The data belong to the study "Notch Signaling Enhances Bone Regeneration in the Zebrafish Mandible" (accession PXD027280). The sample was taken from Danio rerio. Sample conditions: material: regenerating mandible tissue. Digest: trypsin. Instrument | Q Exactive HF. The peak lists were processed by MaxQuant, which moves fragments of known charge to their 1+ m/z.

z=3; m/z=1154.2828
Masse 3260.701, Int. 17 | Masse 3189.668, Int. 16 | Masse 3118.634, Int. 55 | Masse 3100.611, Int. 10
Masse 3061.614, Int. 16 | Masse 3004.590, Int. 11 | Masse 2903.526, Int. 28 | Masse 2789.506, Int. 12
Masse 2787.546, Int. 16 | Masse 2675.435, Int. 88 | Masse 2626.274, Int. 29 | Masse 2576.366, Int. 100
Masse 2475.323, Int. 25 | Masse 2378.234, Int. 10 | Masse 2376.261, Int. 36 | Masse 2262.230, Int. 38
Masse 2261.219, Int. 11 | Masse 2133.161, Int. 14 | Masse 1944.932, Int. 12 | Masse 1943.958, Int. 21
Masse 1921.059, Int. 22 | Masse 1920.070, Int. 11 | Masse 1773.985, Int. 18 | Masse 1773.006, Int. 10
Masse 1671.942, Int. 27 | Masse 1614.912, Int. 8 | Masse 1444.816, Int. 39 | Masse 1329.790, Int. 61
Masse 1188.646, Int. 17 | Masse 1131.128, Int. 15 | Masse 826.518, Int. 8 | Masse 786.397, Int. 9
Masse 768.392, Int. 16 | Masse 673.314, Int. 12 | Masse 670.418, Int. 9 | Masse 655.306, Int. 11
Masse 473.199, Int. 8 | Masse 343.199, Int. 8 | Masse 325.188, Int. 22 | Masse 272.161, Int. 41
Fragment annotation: 670.418: y6; 826.518: y7 +R; 1329.790: y11; 1444.816: y12 +N(deam); 1614.912: y14 +GL; 1671.942: y15 +G; 1773.006: y16 +T; 1920.070: y17 +F; 2133.161: y19 +NV; 2261.219: y21 +GA; 1131.128: y21(2+); 2376.261: y22 +D; 1188.646: y22(2+); 2475.323: y23 +V; 2576.366: y24 +T; 2675.435: y25 +V; 2903.526: y27 +DI; 3004.590: y28 +T; 3061.614: y29 +G; 3118.634: y30 +G; 3189.668: y31 +A; 3260.701: y32 +A; 272.161: b3 +SIA; 343.199: b4 +A; 673.314: b8; 786.397: b9 +I; 3100.611: y30-H2O; 325.188: b4-H2O; 655.306: b8-H2O; 768.392: b9-H2O; 1921.059: y17+i
Possible identities:
* SIAAGGTDIVTVDGANVFTGGLN(deam)NYLLRPIIAEK [0.95]
Modifications: deamidation on N23
Calculated mass: 3459.8249 Da
Explained intensity: 83%
Backbone bonds with an ion: 21 of 33
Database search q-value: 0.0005
Measured neutral mass: 3459.827 Da
Stretches of unproven order: S1-I2, G14-A15, N16-V17, G21-L22, N24-L27, P29-K34